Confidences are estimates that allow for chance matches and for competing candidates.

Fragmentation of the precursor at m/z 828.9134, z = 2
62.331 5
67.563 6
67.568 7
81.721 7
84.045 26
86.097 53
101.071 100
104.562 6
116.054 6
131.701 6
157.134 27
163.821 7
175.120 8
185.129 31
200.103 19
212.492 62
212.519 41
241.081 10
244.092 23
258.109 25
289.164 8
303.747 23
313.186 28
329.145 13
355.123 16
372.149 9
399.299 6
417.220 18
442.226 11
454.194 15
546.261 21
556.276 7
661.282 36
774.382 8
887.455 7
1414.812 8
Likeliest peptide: LAQENVDLIDEQNR [99%]
Formula: C68H113N21O27
Error: +0.5 ppm
Matched intensity: 58%
Bonds covered: 11 of 13
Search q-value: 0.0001
Source protein: Interacts with FtsZ and MinD (DivIVA) (FTRO_0012580, A0A3F3GWU6)
Organism: Fructobacillus tropaeoli
Precursor neutral mass: 1655.812 Da
Order not fixed by the main ion series: L1-A2, V6-D7
Ion assignments:
62.331 5 unknown
67.563 6 unknown
67.568 7 unknown
81.721 7 unknown
84.045 26 immonium E-H2O
86.097 53 immonium L/I
101.071 100 immonium Q
104.562 6 unknown
116.054 6 unknown
131.701 6 unknown
157.134 27 a2
163.821 7 unknown
175.120 8 y1
185.129 31 b2
200.103 19 unknown
212.492 62 unknown
212.519 41 unknown
241.081 10 unknown
244.092 23 unknown
258.109 25 unknown
289.164 8 y2
303.747 23 unknown
313.186 28 b3
329.145 13 int AQE
355.123 16 unknown
372.149 9 int QEN
399.299 6 unknown
417.220 18 y3
442.226 11 b4
454.194 15 unknown
546.261 21 y4
556.276 7 b5
661.282 36 y5
774.382 8 y6
887.455 7 y7
1414.812 8 unknown

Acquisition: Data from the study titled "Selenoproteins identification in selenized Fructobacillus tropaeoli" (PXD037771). The sample is from Fructobacillus tropaeoli. Sample conditions: strain: CRL 2034; material: cell-free extract; medium: MRSf; time: 24 h growth; extract: size-exclusion chromatography selenium peak fraction, trypsin digest. Digestion enzyme: trypsin. Acquisition details: instrument Q Exactive HF, fragmentation HCD.